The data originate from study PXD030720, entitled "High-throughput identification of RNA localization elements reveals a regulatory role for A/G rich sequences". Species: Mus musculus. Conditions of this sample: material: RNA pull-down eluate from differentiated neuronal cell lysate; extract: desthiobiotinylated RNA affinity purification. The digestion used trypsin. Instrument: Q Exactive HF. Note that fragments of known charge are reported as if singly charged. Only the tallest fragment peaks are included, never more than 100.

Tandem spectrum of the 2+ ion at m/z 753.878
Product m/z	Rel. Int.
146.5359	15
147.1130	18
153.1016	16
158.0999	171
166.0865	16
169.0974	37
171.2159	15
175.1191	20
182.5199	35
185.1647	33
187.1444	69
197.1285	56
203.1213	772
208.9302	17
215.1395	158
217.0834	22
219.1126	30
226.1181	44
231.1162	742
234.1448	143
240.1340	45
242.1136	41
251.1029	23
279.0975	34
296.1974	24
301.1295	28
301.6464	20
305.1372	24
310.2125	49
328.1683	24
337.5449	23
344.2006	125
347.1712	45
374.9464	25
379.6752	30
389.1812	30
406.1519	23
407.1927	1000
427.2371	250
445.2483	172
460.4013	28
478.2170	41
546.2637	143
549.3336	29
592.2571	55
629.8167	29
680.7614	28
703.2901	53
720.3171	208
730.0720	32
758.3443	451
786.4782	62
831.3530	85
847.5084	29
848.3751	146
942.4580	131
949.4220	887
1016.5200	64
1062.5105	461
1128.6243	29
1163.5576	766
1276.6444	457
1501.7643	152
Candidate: MVLTLTQQNDESK
Probability correct: 99%
PTMs: none
Theoretical neutral mass: 1505.7396 Da
Explained intensity: 65%
Backbone bonds with an ion: 10 of 12
Protein match: Pericentriolar material 1 protein (Pcm1, Q9R0L6)
Protein positions: 1625-1637
Protein's organism: Mus musculus
Measured neutral mass: 1505.741 Da
Order taken from the database: M1-V2, D10-E11
Matched peaks: 147.1130 -> y1, 187.1444 -> internal-LT-CO, 197.1285 -> internal-LT-H2O, 203.1213 -> a2, 215.1395 -> internal-LT, 217.0834 -> internal-ES, 231.1162 -> b2, 234.1448 -> y2, 344.2006 -> b3, 427.2371 -> b4-H2O, 445.2483 -> b4, 478.2170 -> y4, 592.2571 -> y5, 629.8167 -> y11-H2O^2, 703.2901 -> y6-NH3, 720.3171 -> y6, 831.3530 -> y7-NH3, 848.3751 -> y7, 949.4220 -> y8, 1062.5105 -> y9, 1163.5576 -> y10, 1276.6444 -> y11